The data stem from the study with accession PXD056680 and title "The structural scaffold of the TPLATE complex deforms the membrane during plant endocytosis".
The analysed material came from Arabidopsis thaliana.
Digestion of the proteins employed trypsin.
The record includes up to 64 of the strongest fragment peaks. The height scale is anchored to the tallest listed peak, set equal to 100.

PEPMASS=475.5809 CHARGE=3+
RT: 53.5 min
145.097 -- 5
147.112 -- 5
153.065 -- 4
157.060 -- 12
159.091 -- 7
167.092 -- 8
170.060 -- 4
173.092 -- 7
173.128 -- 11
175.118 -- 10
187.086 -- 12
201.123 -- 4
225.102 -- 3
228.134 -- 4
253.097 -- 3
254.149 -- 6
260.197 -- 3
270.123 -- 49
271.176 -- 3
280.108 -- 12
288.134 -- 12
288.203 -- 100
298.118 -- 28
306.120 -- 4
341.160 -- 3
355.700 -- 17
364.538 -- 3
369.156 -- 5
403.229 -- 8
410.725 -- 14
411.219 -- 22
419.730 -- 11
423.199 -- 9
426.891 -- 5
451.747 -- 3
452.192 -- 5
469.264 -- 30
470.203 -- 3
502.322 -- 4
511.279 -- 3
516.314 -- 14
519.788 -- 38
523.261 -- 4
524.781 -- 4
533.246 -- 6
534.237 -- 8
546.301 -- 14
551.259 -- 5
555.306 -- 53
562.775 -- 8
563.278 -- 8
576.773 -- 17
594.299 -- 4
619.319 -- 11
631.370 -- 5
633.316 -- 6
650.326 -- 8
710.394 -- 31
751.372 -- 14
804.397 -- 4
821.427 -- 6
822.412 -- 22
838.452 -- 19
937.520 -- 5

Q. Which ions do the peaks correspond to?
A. {"y1": 175.118, "y2": 288.203, "y3": 403.229, "y4": 516.314, "y5": 710.394, "y5^2": 355.700, "y6": 838.452, "y6^2": 419.730, "y7": 937.520, "y7^2": 469.264, "y8^2": 519.788, "y9^2": 555.306, "y2-NH3": 271.176, "y6-NH3": 821.427, "y6-H2O^2": 410.725, "y6-NH3^2": 411.219, "y8-NH3^2": 511.279, "y9-H2O^2": 546.301, "b2-H2O": 298.118, "b3-H2O": 369.156, "b4-H2O": 470.203, "a2": 288.134, "int(AT-CO)": 145.097, "int(AT)": 173.092, "int(TV-CO)": 173.128, "int(TV)": 201.123, "int(VQ)": 228.134, "int(H[Carbamidomethyl]LD)": 423.199, "int(TVQH[Carbamidomethyl])": 523.261, "int(QH[Carbamidomethyl]LD)": 551.259, "Imm-W": 159.091}

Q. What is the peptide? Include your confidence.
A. EWATVQH[Carbamidomethyl]LDLR (confidence 90%)

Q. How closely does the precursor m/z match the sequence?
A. By calculation the m/z is 475.5809, which means an error of 0.0 ppm.